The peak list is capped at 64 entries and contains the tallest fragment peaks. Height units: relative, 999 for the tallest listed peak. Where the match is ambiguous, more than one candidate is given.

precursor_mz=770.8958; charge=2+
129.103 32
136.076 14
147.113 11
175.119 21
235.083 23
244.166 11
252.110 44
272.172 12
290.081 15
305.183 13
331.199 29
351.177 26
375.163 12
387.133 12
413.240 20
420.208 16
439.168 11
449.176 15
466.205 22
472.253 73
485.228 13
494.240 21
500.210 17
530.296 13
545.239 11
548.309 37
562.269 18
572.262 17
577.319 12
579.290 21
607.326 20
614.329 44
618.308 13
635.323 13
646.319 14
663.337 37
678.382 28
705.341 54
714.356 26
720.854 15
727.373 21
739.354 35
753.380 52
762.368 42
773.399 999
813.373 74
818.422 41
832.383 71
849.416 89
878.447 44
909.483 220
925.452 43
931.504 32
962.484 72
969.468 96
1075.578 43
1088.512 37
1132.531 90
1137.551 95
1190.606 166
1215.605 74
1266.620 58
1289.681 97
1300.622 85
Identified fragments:
  147.113 y1+ +K
  305.183 y3+ +GT
  420.208 y4+ +D
  548.309 y5+ +K
  663.337 y6+ +D
  849.416 y7+ +W
  962.484 y8+ +I
  1075.578 y9+ +L
  1190.606 y10+ +D
  1289.681 y11+ +V
  252.110 b2+ +NH
  351.177 b3+ +V
  466.205 b4+ +D
  579.290 b5+ +L
  878.447 b7+ +IW
  129.103 y1-H2O+
  530.296 y5-H2O+
  832.383 y7-NH3+
  235.083 b2-NH3+
  449.176 b4-NH3+
  562.269 b5-NH3+
  762.368 p-NH3++
  545.239 int. WDKD
Possible sequences: {"NHVDLIWDKDGTK": 0.99}
Molecular formula: C68H105N19O22; Theoretical neutral mass: 1539.7682 Da; Precursor error: +5.8 ppm; Bonds covered: 10 of 12; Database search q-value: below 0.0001; Taxon: Toxoplasma gondii; Measured neutral mass: 1539.777 Da; Order not shown by the fragments: N1-H2, G11-T12
Probably mixed in: FKDGYLISTGEPSK (2+, m/z 771.40): y3+ 331.199, y6+ 618.308, y7+ 705.341, y8+ 818.422, y12+ 1266.620

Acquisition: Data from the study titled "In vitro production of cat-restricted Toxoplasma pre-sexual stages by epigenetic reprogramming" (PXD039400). The study covers Homo sapiens and Toxoplasma gondii RH. Sample conditions: strain: RH AP2XII-1 mAID / AP2XI-2 mAID; material: infected human foreskin fibroblast cells; genotype: AP2XII-1 and AP2XI-2 conditional double knockdown (auxin-inducible degron); treatment: indole-3-acetic acid (AP2 depletion); time: 48 h; medium: DMEM with 10% fetal bovine serum. Protein cleavage by trypsin. The peptides were measured on Q Exactive HF.